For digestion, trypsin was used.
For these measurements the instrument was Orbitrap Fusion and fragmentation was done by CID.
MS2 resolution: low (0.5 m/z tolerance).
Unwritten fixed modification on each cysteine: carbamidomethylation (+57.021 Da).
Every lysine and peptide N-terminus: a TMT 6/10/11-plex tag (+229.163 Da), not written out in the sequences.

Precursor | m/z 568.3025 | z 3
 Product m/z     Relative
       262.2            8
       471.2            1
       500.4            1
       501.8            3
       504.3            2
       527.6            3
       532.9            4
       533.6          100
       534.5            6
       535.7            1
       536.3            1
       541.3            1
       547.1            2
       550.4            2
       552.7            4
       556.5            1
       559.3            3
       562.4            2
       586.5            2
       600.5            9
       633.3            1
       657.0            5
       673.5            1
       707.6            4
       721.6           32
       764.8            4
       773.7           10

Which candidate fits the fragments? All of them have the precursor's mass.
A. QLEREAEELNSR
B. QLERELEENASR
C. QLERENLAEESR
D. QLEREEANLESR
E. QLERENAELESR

Answer E: QLERENAELESR. Ion types: b and y; matched: 7 for A, 7 for B, 10 for C, 9 for D and 12 for E.

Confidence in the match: confident
Ion assignments: 262.2: y2, 552.7: y9++, 562.4: precursor-H2O+++, 600.5: b8++ or b3, 657.0: b9++, 721.6: b10++, 764.8: b11++